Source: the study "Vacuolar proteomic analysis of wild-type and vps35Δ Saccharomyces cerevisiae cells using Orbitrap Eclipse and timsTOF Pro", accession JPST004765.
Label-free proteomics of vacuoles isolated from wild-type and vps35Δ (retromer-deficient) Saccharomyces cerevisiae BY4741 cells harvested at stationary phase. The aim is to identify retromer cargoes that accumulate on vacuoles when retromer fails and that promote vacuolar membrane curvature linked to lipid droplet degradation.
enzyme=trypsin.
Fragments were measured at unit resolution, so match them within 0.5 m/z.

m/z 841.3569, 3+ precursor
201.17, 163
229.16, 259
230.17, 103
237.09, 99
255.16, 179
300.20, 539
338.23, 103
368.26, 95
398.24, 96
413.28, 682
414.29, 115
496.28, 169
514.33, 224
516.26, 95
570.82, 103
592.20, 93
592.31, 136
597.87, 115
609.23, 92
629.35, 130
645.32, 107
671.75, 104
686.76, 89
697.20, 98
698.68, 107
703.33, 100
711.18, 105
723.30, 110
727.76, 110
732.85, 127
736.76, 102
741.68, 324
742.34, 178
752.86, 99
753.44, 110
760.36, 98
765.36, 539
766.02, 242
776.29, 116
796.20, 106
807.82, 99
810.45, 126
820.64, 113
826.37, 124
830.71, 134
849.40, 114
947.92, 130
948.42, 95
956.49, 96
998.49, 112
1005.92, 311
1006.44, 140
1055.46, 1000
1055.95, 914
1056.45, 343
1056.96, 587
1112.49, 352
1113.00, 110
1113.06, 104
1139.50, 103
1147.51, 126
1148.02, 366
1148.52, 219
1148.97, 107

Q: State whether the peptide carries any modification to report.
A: Yes. To be listed: oxidation on M10 and oxidation on M11.

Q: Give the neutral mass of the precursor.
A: 2521.049 Da, calculated as (m/z − 1.00728) × 3.

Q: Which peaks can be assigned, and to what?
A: 496.28 y4 | 609.23 y5 +L | 753.44 y7 +SG | 810.45 y8 +G | 1055.46 y19^2+ | 741.68 y20^3+ +I | 1147.51 y21^2+ +A | 765.36 y21^3+ | 229.16 b2 +DI | 300.20 b3 +A | 413.28 b4 +I | 514.33 b5 +T | 629.35 b6 +D | 592.31 y5-NH3 | 948.42 b18-H2O^2+ | 201.17 a2 | 414.29 b4 isotope

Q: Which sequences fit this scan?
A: DIAITDDEVM(+15.99)M(+15.99)DSDEGSGLDPHK
Confidence in the match: 0.99
Not ruled out: none in contention

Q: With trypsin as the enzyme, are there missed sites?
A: No site was missed.